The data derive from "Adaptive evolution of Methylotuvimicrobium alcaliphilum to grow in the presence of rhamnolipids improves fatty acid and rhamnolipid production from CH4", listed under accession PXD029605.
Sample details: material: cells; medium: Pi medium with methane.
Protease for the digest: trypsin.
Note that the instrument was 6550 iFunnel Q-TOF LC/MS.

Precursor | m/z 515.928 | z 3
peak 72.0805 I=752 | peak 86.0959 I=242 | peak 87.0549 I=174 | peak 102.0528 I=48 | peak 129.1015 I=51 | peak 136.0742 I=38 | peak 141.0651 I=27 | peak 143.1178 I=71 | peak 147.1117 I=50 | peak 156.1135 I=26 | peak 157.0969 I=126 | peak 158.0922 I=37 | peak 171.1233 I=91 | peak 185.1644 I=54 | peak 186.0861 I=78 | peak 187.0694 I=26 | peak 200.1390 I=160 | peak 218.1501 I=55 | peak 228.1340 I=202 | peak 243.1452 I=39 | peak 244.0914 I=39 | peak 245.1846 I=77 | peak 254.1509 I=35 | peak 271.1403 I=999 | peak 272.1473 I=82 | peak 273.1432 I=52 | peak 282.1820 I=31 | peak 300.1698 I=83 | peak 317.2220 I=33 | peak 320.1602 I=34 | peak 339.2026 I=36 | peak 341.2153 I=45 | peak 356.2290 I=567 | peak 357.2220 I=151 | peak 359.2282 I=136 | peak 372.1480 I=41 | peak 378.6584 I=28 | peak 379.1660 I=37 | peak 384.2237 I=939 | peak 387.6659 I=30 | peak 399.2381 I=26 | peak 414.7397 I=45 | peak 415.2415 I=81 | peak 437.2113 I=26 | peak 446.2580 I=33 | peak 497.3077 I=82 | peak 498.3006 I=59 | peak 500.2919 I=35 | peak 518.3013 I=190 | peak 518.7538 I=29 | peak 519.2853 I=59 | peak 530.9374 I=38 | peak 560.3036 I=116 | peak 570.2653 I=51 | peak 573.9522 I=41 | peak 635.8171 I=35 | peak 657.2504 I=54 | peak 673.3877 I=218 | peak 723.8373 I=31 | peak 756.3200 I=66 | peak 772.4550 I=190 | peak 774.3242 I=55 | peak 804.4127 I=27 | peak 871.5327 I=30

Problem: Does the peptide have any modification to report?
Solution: No modifications to list.

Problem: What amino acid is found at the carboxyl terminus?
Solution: The residue is lysine (K).

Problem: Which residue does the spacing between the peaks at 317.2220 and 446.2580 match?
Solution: Measured gap 129.0360 versus residue mass 129.0426: a match to glutamate (E).

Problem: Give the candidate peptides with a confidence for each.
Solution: NAGEESSVVLNEVAK
Chance of being right: 0.99

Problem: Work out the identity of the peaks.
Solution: imm(V) (72.0805), imm(L/I) (86.0959), y6 (673.3877), y7 (772.4550), a1 (87.0549), y2-H2O (200.1390), y5 (560.3036), y5-NH3(2+) (272.1473), b2 (186.0861), b8-H2O (756.3200), b8 (774.3242), y2 (218.1501), b7-H2O (657.2504), y1-H2O (129.1015), y1 (147.1117), b4 (372.1480), a2 (158.0922), y4 (446.2580), y3 (317.2220), y8 (871.5327)

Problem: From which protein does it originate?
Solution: Chaperonin GroEL (groL, G4SW72), residues 457 to 471.

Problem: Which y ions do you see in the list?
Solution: y1, y2, y3, y4, y5, y6, y7 and y8.